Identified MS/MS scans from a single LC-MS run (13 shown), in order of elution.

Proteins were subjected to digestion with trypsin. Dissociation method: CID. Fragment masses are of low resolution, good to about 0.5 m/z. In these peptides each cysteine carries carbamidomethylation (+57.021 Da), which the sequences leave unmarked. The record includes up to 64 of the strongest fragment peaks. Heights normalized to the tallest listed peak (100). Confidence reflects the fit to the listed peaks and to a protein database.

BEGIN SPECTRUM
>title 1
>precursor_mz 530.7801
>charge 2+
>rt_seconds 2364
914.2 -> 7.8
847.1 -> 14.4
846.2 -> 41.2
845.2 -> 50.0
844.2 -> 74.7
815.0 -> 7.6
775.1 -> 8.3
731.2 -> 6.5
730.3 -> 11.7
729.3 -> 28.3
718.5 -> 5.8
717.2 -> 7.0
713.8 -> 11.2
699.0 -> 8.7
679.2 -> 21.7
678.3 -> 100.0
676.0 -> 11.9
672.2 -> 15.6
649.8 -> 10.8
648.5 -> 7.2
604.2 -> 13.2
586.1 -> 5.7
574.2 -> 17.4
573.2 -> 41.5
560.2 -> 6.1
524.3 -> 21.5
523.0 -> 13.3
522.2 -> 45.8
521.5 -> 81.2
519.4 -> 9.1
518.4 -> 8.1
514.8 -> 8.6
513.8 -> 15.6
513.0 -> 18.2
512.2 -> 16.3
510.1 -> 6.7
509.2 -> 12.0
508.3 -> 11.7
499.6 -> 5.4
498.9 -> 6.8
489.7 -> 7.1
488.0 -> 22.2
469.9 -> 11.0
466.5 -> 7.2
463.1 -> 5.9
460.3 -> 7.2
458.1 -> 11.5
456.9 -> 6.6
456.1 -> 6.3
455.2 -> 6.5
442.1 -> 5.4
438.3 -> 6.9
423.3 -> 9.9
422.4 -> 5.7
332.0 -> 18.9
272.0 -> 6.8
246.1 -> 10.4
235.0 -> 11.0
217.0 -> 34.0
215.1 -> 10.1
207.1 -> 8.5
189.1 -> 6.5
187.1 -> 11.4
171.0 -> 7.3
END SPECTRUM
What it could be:
1. TDDGVDLVVK (prob. 99%)
Theoretical neutral mass: 1059.5448 Da
Error: +0.8 ppm
Assigned peaks:
m/z 521.5: precursor-H2O++
m/z 844.2: y(8)
m/z 845.2: y(8) isotope
m/z 573.2: y(5)
m/z 217.0: b(2)
m/z 729.3: y(7)
m/z 488.0: b(5)
m/z 332.0: b(3)
m/z 574.2: y(5) isotope
m/z 672.2: y(6)
m/z 730.3: y(7) isotope
m/z 458.1: y(4)
m/z 246.1: y(2)
m/z 914.2: b(9)
m/z 189.1: a(2)

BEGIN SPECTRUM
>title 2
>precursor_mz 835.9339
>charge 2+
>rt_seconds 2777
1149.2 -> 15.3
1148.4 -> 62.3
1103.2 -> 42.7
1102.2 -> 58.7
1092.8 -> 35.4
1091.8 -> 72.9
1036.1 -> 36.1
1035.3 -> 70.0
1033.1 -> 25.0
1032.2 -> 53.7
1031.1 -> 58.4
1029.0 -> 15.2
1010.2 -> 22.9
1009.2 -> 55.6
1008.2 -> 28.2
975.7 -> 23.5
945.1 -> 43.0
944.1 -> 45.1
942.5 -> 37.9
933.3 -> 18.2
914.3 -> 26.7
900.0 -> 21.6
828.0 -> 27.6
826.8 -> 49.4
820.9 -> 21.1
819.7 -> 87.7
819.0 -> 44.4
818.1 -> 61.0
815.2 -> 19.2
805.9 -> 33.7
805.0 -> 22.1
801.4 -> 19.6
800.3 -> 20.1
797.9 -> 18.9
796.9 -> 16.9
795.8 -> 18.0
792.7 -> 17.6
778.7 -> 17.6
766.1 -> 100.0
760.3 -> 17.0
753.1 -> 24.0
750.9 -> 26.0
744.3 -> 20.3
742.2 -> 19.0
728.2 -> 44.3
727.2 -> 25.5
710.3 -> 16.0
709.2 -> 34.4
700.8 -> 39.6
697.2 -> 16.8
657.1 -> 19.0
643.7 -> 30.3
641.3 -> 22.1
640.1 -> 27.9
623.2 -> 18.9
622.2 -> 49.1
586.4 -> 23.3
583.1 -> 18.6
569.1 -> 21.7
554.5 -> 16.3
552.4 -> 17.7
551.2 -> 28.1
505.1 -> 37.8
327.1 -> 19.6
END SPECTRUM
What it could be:
1. GIVVTVASPDDVDAANK (prob. 90%)
Theoretical neutral mass: 1669.8523 Da
Error: +0.6 ppm
Assigned peaks:
m/z 1102.2: y(11)
m/z 1031.1: y(10)
m/z 826.8: precursor-H2O++
m/z 622.2: b(7)-H2O
m/z 944.1: y(9)
m/z 1103.2: y(11) isotope
m/z 709.2: b(8)-H2O
m/z 551.2: b(6)-H2O
m/z 640.1: b(7)
m/z 750.9: y(15)++
m/z 727.2: b(8)
m/z 569.1: b(6)
m/z 623.2: b(7)-H2O isotope
m/z 710.3: b(8)-H2O isotope

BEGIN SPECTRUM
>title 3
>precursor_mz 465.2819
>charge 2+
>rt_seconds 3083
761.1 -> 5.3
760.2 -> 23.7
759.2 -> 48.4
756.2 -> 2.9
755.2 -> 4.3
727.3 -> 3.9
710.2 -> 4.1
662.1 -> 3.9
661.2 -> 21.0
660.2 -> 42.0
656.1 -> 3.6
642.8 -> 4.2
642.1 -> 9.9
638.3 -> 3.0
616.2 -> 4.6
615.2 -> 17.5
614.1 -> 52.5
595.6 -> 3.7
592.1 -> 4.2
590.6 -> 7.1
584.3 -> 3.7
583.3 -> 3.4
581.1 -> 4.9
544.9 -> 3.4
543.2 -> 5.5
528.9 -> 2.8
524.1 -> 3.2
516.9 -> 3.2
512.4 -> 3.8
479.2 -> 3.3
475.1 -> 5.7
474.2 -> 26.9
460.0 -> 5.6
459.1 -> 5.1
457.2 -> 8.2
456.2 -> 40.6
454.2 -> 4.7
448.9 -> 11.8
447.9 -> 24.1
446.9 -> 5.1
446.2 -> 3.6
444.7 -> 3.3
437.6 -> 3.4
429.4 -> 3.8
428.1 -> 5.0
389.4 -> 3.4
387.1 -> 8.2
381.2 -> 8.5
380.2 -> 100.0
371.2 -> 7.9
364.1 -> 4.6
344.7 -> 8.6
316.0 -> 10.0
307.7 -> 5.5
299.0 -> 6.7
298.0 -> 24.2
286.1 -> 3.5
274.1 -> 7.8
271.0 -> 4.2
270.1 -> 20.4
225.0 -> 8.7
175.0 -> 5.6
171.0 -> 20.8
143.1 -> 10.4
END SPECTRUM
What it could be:
1. AVVWSIVR (prob. 99%)
Theoretical neutral mass: 928.5494 Da
Error: -0.2 ppm
Assigned peaks:
m/z 380.2: y(6)++
m/z 759.2: y(6)
m/z 660.2: y(5)
m/z 474.2: y(4)
m/z 760.2: y(6) isotope
m/z 661.2: y(5) isotope
m/z 171.0: b(2)
m/z 270.1: b(3)
m/z 143.1: a(2)
m/z 387.1: y(3)
m/z 274.1: y(2)
m/z 475.1: y(4) isotope
m/z 175.0: y(1)
m/z 543.2: b(5)
m/z 428.1: a(4)
m/z 638.3: b(6)-H2O

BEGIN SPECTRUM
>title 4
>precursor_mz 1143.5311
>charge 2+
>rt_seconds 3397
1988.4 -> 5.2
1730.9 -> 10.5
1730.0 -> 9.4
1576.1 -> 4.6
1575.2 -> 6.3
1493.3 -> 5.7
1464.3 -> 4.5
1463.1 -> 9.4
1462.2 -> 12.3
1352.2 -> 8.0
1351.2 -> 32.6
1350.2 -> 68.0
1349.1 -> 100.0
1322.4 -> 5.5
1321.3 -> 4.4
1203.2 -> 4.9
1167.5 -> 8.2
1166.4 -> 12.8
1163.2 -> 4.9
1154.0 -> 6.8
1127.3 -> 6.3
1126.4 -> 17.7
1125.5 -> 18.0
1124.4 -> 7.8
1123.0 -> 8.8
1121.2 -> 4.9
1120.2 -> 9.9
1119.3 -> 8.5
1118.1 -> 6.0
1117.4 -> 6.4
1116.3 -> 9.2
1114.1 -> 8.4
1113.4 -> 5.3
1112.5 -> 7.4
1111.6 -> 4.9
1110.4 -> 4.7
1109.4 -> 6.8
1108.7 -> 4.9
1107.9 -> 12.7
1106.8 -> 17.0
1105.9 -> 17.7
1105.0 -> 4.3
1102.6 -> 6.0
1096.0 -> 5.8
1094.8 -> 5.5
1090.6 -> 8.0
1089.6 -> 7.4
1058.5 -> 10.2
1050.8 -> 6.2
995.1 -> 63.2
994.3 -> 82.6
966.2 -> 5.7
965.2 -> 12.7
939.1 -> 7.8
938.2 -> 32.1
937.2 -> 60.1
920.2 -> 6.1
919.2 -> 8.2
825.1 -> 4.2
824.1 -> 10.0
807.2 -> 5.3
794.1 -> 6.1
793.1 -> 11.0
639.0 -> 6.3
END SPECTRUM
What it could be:
1. GLQPGEELLPESAGDGEAEMTR (prob. 90%)
Theoretical neutral mass: 2285.0482 Da
Error: -0.2 ppm
Assigned peaks:
m/z 1349.1: y(13)
m/z 994.3: y(19)++
m/z 1350.2: y(13) isotope
m/z 937.2: b(9)
m/z 938.2: b(9) isotope
m/z 1105.9: y(21)-H2O++
m/z 965.2: y(9)
m/z 1462.2: y(14)
m/z 793.1: y(7)
m/z 1058.5: y(20)++
m/z 824.1: b(8)
m/z 1463.1: y(14) isotope
m/z 1123.0: y(11)
m/z 919.2: b(9)-H2O
m/z 794.1: y(7) isotope
m/z 1493.3: b(15)
m/z 966.2: y(9) isotope
m/z 807.2: b(8)-NH3
m/z 1163.2: b(11)
m/z 1321.3: b(13)
m/z 825.1: b(8) isotope

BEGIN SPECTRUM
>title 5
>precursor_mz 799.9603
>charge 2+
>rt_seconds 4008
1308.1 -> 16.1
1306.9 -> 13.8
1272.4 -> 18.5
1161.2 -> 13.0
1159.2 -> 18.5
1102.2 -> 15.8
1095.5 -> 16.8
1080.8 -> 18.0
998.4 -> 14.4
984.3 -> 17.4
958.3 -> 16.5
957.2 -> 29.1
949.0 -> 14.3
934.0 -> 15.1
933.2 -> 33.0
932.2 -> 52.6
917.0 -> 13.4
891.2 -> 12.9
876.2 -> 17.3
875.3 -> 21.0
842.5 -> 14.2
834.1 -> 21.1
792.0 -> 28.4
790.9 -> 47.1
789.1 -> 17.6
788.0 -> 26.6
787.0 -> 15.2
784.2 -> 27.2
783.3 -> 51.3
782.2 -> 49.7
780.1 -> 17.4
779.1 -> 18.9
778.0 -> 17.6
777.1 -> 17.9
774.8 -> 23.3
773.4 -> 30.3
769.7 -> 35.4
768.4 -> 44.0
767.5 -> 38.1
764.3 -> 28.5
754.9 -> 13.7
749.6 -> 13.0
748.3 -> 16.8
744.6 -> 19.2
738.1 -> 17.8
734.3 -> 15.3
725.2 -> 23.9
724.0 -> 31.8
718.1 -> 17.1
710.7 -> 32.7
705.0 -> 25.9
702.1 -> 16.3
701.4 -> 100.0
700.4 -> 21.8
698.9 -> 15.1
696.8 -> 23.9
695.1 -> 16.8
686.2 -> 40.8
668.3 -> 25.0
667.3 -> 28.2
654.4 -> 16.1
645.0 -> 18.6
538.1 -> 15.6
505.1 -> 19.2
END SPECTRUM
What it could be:
1. NLVLGGIGGITVVDGSK (prob. 99%)
Theoretical neutral mass: 1597.9039 Da
Error: +1.3 ppm
Assigned peaks:
m/z 932.2: y(10)
m/z 790.9: precursor-H2O++
m/z 686.2: y(15)++
m/z 933.2: y(10) isotope
m/z 724.0: b(8)
m/z 764.3: b(9)-NH3
m/z 667.3: b(7)
m/z 705.0: y(7)
m/z 875.3: y(9)
m/z 505.1: y(5)
m/z 1272.4: y(14)
m/z 1159.2: y(13)
m/z 1102.2: y(12)

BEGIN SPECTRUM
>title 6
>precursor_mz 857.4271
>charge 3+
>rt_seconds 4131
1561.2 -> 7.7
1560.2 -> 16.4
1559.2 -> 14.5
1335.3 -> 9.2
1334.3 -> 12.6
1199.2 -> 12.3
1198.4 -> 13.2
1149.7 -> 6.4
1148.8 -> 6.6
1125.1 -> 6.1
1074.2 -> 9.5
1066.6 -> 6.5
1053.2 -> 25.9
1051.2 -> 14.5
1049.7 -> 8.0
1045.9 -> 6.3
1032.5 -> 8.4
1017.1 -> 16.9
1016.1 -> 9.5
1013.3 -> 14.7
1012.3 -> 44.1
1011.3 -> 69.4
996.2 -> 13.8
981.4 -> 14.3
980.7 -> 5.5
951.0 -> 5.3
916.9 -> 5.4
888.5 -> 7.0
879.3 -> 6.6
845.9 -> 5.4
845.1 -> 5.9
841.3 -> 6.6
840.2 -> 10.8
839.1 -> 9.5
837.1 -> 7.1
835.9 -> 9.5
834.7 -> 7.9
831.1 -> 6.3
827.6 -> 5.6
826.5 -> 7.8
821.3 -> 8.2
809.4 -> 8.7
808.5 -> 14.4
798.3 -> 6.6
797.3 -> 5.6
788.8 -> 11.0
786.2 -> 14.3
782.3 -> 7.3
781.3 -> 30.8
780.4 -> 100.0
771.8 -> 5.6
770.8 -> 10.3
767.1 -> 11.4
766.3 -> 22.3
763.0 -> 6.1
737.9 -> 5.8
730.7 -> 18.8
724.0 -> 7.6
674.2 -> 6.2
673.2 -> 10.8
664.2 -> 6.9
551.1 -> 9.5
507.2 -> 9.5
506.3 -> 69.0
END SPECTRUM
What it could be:
1. DFYIAGESYGGHYVPQLSQAIVR (prob. 90%)
Theoretical neutral mass: 2569.2601 Da
Error: -0.3 ppm
Assigned peaks:
m/z 780.4: b(14)++
m/z 1011.3: y(9)
m/z 506.3: y(9)++
m/z 1012.3: y(9) isotope
m/z 730.7: b(13)++
m/z 1560.2: b(14) isotope
m/z 1559.2: b(14)
m/z 981.4: y(18)++
m/z 786.2: y(7)
m/z 1198.4: b(22)++
m/z 673.2: y(6)
m/z 1016.1: y(19)++
m/z 1148.8: b(21)++
m/z 674.2: y(6) isotope

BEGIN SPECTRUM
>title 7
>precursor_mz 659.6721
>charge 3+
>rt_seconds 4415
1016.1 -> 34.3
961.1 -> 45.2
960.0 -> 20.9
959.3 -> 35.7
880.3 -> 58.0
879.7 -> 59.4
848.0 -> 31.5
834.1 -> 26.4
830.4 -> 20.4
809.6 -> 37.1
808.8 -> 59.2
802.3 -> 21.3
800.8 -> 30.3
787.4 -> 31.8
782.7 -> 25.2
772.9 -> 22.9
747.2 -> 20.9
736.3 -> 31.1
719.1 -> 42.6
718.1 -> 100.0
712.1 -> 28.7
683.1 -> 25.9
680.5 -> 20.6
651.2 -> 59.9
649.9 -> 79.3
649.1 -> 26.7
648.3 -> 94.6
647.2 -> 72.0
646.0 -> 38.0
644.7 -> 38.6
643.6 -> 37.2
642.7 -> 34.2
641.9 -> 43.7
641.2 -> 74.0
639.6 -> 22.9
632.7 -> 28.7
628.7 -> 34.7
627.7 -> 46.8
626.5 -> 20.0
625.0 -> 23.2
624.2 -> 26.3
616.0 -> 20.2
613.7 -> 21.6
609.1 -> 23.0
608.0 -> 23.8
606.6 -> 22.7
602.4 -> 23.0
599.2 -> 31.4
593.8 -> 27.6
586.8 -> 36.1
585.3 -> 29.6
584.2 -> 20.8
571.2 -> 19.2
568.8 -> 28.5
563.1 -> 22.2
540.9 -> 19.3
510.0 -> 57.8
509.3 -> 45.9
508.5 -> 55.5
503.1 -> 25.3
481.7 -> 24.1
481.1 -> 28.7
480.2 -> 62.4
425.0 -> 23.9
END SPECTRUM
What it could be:
1. QLAVMSAFLGPDQLETEK (prob. 90%)
Theoretical neutral mass: 1975.9925 Da
Error: +1.0 ppm
Assigned peaks:
m/z 718.1: y(13)++
m/z 508.5: y(9)++
m/z 961.1: b(9)
m/z 959.3: y(8)
m/z 1016.1: y(9)
m/z 848.0: b(8)
m/z 736.3: b(14)++
m/z 800.8: b(15)++
m/z 683.1: b(7)-H2O
m/z 606.6: b(12)-H2O++
m/z 747.2: y(6)

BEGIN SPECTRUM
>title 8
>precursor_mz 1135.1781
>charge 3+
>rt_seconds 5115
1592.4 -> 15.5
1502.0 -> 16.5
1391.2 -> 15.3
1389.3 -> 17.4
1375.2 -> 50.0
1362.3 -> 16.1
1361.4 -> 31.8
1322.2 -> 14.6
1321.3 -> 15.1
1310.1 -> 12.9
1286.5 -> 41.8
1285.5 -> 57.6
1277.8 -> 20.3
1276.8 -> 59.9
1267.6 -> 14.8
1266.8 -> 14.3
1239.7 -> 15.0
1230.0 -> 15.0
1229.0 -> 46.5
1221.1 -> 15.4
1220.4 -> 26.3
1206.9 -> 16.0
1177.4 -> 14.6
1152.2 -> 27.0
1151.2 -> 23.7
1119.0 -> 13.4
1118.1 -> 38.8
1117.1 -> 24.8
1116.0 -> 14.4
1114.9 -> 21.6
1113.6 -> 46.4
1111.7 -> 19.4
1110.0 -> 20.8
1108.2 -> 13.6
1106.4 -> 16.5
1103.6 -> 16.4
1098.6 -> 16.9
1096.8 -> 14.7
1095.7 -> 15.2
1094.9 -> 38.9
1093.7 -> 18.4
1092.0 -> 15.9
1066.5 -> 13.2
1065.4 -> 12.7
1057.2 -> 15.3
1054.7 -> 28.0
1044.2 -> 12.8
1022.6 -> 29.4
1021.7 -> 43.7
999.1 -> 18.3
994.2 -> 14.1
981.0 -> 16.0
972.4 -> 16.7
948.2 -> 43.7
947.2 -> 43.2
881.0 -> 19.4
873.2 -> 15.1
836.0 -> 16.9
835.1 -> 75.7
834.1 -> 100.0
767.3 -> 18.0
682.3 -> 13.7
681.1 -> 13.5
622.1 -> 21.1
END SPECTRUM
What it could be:
1. SPNDHSSFGSFFSAQSEDDPLGFLPDGYLNR (prob. 90%)
Theoretical neutral mass: 3402.5065 Da
Error: +1.7 ppm
Assigned peaks:
m/z 834.1: y(7)
m/z 1285.5: b(24)++
m/z 1229.0: b(23)++
m/z 1021.7: b(19)++
m/z 947.2: y(8)
m/z 1361.4: y(12)
m/z 1151.2: y(10)
m/z 622.1: y(5)
m/z 999.1: b(10)-NH3
m/z 1362.3: y(12) isotope
m/z 1391.2: b(26)++
m/z 1266.8: y(23)++
m/z 681.1: y(12)++
m/z 1310.1: b(12)

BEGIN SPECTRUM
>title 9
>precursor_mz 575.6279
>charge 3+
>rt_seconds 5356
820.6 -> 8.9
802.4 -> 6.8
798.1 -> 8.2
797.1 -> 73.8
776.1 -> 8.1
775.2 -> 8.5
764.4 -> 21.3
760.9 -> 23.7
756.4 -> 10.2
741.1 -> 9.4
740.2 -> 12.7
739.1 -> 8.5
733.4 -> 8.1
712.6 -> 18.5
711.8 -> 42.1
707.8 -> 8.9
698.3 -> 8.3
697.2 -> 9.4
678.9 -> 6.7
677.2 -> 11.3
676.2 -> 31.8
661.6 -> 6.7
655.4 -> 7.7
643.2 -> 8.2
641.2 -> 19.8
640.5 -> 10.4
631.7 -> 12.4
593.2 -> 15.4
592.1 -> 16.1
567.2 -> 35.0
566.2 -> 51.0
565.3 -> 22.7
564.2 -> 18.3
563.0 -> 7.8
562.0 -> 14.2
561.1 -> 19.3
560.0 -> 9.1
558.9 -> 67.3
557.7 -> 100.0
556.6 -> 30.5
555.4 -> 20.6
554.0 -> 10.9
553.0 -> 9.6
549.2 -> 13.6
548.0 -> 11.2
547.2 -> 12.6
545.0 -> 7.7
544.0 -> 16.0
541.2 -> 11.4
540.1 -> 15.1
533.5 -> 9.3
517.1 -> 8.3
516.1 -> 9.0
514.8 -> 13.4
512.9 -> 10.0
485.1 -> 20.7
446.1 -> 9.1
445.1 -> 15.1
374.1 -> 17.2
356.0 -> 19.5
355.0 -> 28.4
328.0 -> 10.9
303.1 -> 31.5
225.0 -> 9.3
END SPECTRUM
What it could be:
1. GM[Oxidation]PLEVITEFFAAGAR (prob. 90%)
Theoretical neutral mass: 1723.8603 Da
Error: +0.9 ppm
Assigned peaks:
m/z 711.8: b(13)++
m/z 676.2: b(12)++
m/z 303.1: y(3)
m/z 760.9: y(14)++
m/z 374.1: y(4)
m/z 592.1: y(6)
m/z 544.0: b(5)
m/z 445.1: y(5)
m/z 740.2: b(14)++
m/z 643.2: b(6)
m/z 545.0: b(5) isotope

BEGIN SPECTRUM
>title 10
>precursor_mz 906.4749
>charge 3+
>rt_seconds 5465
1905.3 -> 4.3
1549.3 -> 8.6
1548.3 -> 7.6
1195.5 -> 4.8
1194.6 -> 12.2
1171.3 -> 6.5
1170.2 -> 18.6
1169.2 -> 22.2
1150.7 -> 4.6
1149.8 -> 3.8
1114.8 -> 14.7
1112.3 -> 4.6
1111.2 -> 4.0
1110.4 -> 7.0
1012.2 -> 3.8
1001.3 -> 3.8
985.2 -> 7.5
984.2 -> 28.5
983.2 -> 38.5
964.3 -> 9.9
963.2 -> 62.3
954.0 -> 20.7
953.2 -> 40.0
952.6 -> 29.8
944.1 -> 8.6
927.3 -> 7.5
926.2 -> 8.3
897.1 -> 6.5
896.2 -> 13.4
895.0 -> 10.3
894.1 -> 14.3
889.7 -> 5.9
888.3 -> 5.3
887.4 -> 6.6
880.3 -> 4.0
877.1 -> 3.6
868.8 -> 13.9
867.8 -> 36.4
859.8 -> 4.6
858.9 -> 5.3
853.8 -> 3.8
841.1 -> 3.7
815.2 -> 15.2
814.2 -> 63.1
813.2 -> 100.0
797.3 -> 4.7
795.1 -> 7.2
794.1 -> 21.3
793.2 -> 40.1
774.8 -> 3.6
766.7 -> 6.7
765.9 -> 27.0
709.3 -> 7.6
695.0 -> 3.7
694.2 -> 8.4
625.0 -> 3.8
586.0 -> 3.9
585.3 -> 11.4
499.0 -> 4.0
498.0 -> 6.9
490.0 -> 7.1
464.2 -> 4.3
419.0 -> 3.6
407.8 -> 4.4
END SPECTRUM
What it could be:
1. AEEPAPVVTPEEVSIWGIPLLADER (prob. 90%)
Theoretical neutral mass: 2716.3960 Da
Error: +2.5 ppm
Assigned peaks:
m/z 813.2: y(7)
m/z 814.2: y(7) isotope
m/z 963.2: y(17)++
m/z 793.2: b(8)
m/z 953.2: b(18)++
m/z 983.2: y(9)
m/z 867.8: b(16)++
m/z 984.2: y(9) isotope
m/z 765.9: b(15)-H2O++
m/z 1169.2: y(10)
m/z 794.1: b(8) isotope
m/z 954.0: y(17)-H2O++
m/z 1170.2: y(10) isotope
m/z 1114.8: b(21)++
m/z 894.1: b(9)
m/z 896.2: b(17)++
m/z 1194.6: y(22)++
m/z 585.3: y(10)++
m/z 895.0: b(9) isotope
m/z 694.2: b(7)
m/z 926.2: y(8)
m/z 709.3: b(14)-H2O++
m/z 490.0: y(4)
m/z 1110.4: y(20)++
m/z 498.0: b(5)
m/z 887.4: b(17)-H2O++
m/z 858.9: b(16)-H2O++
m/z 586.0: y(5)-NH3
m/z 1001.3: b(19)++
m/z 1012.2: y(18)++
m/z 625.0: b(12)++
m/z 695.0: b(7) isotope
m/z 774.8: b(15)++
m/z 419.0: y(3)

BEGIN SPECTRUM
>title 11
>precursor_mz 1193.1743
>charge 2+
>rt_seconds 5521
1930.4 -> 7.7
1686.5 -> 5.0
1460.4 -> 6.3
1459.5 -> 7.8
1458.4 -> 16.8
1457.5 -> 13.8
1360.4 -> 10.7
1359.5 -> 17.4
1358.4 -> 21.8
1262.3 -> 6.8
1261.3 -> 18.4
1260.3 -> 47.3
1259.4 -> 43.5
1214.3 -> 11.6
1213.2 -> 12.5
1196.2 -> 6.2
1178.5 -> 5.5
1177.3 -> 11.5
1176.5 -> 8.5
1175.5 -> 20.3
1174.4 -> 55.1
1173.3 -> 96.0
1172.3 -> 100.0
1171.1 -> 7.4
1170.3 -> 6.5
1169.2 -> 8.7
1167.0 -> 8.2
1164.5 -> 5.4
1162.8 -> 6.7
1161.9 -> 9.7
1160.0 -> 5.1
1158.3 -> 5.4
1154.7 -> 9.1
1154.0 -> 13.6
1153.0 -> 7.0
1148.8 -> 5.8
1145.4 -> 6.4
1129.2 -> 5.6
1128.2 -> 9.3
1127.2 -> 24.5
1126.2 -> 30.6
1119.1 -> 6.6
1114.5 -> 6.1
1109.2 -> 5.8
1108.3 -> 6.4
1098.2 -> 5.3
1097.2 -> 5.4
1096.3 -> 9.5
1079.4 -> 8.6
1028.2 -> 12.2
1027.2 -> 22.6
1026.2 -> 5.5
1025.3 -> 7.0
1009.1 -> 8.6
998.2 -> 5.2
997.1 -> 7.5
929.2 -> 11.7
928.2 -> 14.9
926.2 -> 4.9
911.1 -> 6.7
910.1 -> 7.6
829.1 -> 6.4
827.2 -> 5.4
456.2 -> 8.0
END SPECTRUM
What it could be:
1. TPSTDVVEVVVSPPYVFLPLVK (prob. 90%)
Theoretical neutral mass: 2384.3243 Da
Error: +4.1 ppm
Assigned peaks:
m/z 1172.3: y(10)
m/z 1259.4: y(11)
m/z 1126.2: b(11)
m/z 1127.2: b(11) isotope
m/z 1027.2: b(10)
m/z 1358.4: y(12)
m/z 1359.5: y(12) isotope
m/z 928.2: b(9)
m/z 1457.5: y(13)
m/z 1213.2: b(12)
m/z 1028.2: b(10) isotope
m/z 1214.3: b(12) isotope
m/z 1009.1: b(10)-H2O
m/z 456.2: y(4)
m/z 910.1: b(9)-H2O
m/z 1108.3: b(11)-H2O
m/z 829.1: b(8)

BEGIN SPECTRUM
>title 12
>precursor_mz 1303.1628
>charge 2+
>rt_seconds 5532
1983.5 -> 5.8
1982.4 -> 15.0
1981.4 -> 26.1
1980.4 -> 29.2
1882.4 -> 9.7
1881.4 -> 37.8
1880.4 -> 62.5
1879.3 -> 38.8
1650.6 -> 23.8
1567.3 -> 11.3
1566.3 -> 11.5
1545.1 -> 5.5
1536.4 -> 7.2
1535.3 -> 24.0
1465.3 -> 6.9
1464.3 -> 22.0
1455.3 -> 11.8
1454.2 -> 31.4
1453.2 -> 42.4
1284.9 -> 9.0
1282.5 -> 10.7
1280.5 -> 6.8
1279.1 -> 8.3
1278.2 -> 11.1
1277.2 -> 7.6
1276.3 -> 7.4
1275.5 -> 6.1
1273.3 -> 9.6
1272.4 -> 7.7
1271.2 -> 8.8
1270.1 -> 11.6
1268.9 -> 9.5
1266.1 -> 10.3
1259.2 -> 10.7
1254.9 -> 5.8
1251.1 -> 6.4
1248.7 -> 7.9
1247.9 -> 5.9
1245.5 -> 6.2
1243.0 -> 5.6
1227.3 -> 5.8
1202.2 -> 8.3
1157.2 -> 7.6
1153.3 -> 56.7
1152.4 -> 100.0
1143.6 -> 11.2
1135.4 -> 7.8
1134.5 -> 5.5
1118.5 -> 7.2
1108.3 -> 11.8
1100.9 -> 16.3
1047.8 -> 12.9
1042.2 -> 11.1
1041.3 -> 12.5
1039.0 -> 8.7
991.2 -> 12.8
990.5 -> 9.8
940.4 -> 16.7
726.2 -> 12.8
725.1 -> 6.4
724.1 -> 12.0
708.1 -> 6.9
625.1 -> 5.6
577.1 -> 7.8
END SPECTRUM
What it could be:
1. SDVPIITPSELPEADGFIFGFPTR (prob. 90%)
Theoretical neutral mass: 2604.3112 Da
Error: -0.0 ppm
Assigned peaks:
m/z 1152.4: b(11)
m/z 1153.3: b(11) isotope
m/z 1453.2: y(13)
m/z 1454.2: y(13) isotope
m/z 940.4: y(17)++
m/z 1047.8: y(19)++
m/z 991.2: y(18)++
m/z 726.2: b(7)
m/z 1041.3: y(9)
m/z 724.1: y(6)
m/z 1566.3: y(14)
m/z 1567.3: y(14) isotope
m/z 1143.6: y(21)-H2O++
m/z 1202.2: y(22)++
m/z 1135.4: b(11)-NH3
m/z 577.1: y(5)
m/z 708.1: b(7)-H2O
m/z 725.1: y(6) isotope
m/z 1227.3: y(11)
m/z 625.1: b(6)
m/z 1134.5: b(11)-H2O

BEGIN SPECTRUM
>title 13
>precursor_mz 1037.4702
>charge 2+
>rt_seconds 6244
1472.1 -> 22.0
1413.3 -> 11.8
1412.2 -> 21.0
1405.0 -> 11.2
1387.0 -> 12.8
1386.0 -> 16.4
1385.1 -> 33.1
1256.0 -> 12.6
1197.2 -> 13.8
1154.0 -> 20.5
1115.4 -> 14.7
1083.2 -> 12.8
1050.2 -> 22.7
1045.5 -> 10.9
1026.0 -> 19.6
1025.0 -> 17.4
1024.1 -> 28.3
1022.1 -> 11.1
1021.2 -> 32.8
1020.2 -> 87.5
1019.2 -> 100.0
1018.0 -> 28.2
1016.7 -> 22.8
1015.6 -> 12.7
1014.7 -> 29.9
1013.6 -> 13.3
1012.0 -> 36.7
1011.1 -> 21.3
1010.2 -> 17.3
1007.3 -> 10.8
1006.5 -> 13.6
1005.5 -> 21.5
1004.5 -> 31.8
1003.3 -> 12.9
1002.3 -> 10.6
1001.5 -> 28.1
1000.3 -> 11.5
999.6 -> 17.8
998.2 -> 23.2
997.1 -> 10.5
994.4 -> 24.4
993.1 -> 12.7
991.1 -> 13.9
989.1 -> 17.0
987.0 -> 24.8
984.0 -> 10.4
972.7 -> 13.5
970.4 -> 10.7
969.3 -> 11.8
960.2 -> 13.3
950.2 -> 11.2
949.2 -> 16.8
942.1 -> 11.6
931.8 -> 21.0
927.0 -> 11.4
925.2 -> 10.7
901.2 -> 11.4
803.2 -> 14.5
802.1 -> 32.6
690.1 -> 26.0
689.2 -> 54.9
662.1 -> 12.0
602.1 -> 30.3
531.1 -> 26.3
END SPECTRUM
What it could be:
1. [Acetyl]-MEDLMSQFTM[Oxidation]LSDQALR (prob. 99%)
Theoretical neutral mass: 2072.9217 Da
Error: +2.0 ppm
Assigned peaks:
m/z 689.2: y(6)
m/z 1385.1: b(11)
m/z 802.1: y(7)
m/z 602.1: y(5)
m/z 1024.1: b(8)
m/z 531.1: b(4)
m/z 690.1: y(6) isotope
m/z 1050.2: y(9)
m/z 1025.0: b(8) isotope
m/z 949.2: y(8)
m/z 1386.0: b(11) isotope
m/z 803.2: y(7) isotope
m/z 1197.2: y(10)
m/z 662.1: b(5)
m/z 950.2: y(8) isotope